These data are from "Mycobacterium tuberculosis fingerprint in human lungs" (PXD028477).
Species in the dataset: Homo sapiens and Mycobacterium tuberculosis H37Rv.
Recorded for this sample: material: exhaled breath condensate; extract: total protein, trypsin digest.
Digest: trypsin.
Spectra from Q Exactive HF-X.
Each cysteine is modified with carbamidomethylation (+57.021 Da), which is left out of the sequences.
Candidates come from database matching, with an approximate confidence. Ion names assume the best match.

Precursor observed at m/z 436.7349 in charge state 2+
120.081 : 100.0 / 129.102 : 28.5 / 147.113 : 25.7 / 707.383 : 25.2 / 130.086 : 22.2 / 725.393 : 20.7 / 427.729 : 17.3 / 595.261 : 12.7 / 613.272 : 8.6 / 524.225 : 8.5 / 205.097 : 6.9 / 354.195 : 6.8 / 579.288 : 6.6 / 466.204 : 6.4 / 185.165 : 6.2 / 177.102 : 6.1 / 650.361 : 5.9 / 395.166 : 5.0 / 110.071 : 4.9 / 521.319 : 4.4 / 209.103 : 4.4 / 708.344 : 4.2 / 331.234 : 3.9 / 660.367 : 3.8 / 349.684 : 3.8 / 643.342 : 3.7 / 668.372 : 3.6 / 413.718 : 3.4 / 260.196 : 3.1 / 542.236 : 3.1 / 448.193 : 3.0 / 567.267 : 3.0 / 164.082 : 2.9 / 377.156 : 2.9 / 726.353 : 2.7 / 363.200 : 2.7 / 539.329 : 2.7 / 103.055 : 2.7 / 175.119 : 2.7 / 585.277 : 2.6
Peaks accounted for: 129.102 y1-H2O, 147.113 y1, 130.086 y1-NH3, 427.729 parent-H2O^2, 595.261 b5-H2O, 613.272 b5, 524.225 b4-H2O, 110.071 immonium H, 708.344 b6-H2O, 331.234 y3, 260.196 y2, 542.236 b4, 726.353 b6, 585.277 a5
Call: KEHM(ox)AIK
Match confidence: more likely than not
Not ruled out: KEHM(ox)ALK (less likely)
Mass alone cannot separate the I and L versions.